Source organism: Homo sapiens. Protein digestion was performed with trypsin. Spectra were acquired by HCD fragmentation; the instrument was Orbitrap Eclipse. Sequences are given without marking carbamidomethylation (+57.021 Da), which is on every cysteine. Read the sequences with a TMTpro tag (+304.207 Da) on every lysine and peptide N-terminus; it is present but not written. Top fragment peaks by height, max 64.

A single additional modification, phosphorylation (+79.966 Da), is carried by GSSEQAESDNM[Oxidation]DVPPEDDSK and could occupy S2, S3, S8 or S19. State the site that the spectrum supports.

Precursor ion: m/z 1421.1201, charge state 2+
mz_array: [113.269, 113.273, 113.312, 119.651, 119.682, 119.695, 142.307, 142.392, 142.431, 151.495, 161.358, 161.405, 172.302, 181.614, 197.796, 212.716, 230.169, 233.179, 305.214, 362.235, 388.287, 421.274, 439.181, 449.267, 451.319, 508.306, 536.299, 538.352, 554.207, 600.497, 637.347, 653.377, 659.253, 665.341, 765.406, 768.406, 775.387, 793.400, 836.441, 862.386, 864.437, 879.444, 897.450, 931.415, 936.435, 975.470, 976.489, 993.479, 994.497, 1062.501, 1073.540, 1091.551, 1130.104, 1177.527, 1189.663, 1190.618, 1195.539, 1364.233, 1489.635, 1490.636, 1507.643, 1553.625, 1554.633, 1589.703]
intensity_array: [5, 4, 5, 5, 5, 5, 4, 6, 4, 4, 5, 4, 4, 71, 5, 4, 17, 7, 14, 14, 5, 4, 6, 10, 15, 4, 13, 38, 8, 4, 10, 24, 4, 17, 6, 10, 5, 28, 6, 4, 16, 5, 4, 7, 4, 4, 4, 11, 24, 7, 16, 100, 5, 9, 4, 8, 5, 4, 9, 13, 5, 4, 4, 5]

Ion evidence (b4 at 665.341, b5 at 793.400 and b6 at 864.437) fits S8, not S3. Looking at b4 at 665.341, b5 at 793.400 and b6 at 864.437, the match is with S8, not with S2. S8, not S19, is consistent with y2 at 538.352, y3 at 653.377 and y7 at 1091.551. Site = S8; peptide = GSSEQAES[Phospho]DNM[Oxidation]DVPPEDDSK.

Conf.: high
Assignments:
1091.55 y7
538.35 y2
793.40 b5
653.38 y3
994.50 y6
665.34 b4
864.44 b6
1073.54 y7-H2O
451.32 y1
362.24 b1
305.21 cleaved tag
536.30 b3
993.48 b7
449.27 b2
637.35 a4
768.41 y4
1177.53 b9-H3PO4
1190.62 y8
554.21 internal PPEDD
1062.50 b8-H3PO4
439.18 internal PPED
836.44 a6
765.41 a5
879.44 y5-H2O
775.39 b5-H2O
1554.63 b12-H3PO4 iso1
508.31 a3
421.27 a2
1553.63 b12-H3PO4
897.45 y5
975.47 b7-H2O
976.49 y6-H2O